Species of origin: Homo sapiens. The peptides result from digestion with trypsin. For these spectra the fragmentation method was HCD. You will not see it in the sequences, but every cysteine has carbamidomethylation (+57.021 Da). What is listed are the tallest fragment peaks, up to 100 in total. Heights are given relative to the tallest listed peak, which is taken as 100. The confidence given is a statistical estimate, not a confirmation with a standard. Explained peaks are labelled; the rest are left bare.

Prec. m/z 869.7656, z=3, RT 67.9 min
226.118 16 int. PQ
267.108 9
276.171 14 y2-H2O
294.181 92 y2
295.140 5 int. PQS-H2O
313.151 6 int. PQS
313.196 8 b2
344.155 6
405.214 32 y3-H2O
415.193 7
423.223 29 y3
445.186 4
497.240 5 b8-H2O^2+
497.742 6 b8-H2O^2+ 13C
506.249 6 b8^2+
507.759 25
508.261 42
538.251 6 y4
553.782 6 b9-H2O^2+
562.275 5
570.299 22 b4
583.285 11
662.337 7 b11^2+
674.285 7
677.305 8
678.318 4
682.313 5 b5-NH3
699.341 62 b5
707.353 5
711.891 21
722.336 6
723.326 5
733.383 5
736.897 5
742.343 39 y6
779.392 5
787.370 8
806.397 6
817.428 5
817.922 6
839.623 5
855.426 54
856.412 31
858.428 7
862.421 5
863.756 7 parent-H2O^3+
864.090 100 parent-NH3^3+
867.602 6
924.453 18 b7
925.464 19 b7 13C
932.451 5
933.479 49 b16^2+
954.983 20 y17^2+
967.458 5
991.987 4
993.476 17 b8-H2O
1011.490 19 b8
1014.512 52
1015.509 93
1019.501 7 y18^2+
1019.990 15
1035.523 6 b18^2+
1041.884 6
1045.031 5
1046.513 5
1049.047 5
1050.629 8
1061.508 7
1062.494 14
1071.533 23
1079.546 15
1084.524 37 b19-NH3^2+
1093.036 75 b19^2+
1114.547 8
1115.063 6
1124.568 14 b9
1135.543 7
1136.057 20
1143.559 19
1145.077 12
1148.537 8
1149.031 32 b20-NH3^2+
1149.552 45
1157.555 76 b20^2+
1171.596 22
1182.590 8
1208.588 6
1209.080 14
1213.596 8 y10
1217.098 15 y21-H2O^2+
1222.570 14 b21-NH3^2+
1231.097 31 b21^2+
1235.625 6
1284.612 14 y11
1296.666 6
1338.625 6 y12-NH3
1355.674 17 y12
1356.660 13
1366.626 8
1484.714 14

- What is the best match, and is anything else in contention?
  (+43.01)-LRQEEPQSLQAAVRTDGFDEFK 99%

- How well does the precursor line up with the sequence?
  The calculated value is m/z 869.7648, and the resulting error is +0.9 ppm.

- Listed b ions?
  b2, b4, b5, b7, b8, b9, b11, b16, b18, b19, b20 and b21.